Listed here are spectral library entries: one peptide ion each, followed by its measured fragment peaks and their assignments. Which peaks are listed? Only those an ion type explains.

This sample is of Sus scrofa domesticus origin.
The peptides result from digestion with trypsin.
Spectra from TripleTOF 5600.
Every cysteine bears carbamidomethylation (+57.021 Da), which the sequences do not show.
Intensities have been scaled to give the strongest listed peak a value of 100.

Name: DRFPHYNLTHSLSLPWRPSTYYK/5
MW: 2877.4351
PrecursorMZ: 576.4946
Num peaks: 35
110.0717 30 imm(H)
129.1030 10 y1-H2O
130.0848 10 y1-NH3
136.0753 57 imm(Y)
147.1102 10 y1
255.1063 12 b2-NH3
272.1336 15 b2
310.1747 17 y2
419.2021 17 b3
456.8926 15 b11(3+)
516.2560 15 b4
523.5927 8 b13(3+)
563.7732 22 b9-H2O(2+)
564.2678 7 b9-NH3(2+)
625.3210 17 a5
653.3160 23 b5
684.8220 8 b11(2+)
699.3636 25 y11(2+)
725.3684 12 internal PWRPST
742.7093 7 y18(3+)
758.3660 15 y6
799.4214 19 y13(2+)
930.4202 8 b7
1015.5048 8 a8
1043.5135 23 b8
1100.5519 11 y8
1144.5619 15 b9
1197.6001 84 y9
1281.6124 21 b10
1310.6812 10 y10
1350.6440 10 b11-H2O
1510.8130 11 y12
1550.7477 8 b13-H2O
2388.2197 9 b20-H2O
2878.4526 100 prec
Certainty: very high

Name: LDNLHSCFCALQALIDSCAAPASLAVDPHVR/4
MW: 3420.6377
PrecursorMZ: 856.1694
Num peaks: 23
120.0804 14 imm(F)
256.1307 7 internal PAS
491.2710 18 y4-NH3
508.3005 100 y4
565.3035 8 a5
593.2966 8 b5
609.7565 8 b10(2+)
623.3237 16 y5
666.2991 8 b11(2+)
765.8565 16 b13(2+)
793.4293 30 y7
906.5270 15 y8
946.5043 9 y18(2+)
982.0181 14 y19(2+)
993.5355 18 y9
1064.5745 11 y10
1147.4573 13 b9
1161.6320 90 y11
1218.5090 31 b10
1232.6628 13 y12
1303.7139 8 y13
1331.5758 28 b11
1463.7330 8 y14
Certainty: very high

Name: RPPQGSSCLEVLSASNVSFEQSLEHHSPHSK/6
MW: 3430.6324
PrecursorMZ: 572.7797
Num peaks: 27
110.0714 19 imm(H)
120.0805 38 imm(F)
216.0955 19 internal QS
254.1589 61 b2
342.2011 23 internal LEV
468.2561 41 y4
492.2439 25 b9(2+)
519.2613 23 b5-NH3
536.2900 29 b5
555.2856 28 y5
556.7615 17 b10(2+)
674.3468 23 y6-H2O
692.3357 63 y6
708.3428 26 y12(2+)
710.3685 29 b7
741.0234 23 y20(3+)
773.3583 16 y13-NH3(2+)
781.8705 60 y13(2+)
816.3798 35 y14-H2O(2+)
825.3876 100 y14(2+)
870.3851 75 b8
874.9199 26 y15(2+)
958.4495 38 y8
983.4664 23 b9
1112.5273 26 b10
1211.5823 16 b11
1949.9081 70 y17
Certainty: very high

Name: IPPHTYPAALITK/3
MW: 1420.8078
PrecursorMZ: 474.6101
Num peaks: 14
147.1136 23 y1
183.1475 16 a2
211.1400 16 b2
332.1686 16 internal PPH
357.2311 55 y7(2+)
545.3661 31 y5
596.2779 39 internal PPHTY
606.3461 47 y11(2+)
616.4031 39 y6
713.4536 85 y7
876.5228 23 y8
977.5577 31 y9
1211.6556 8 y11
1308.7275 100 y12
Certainty: very high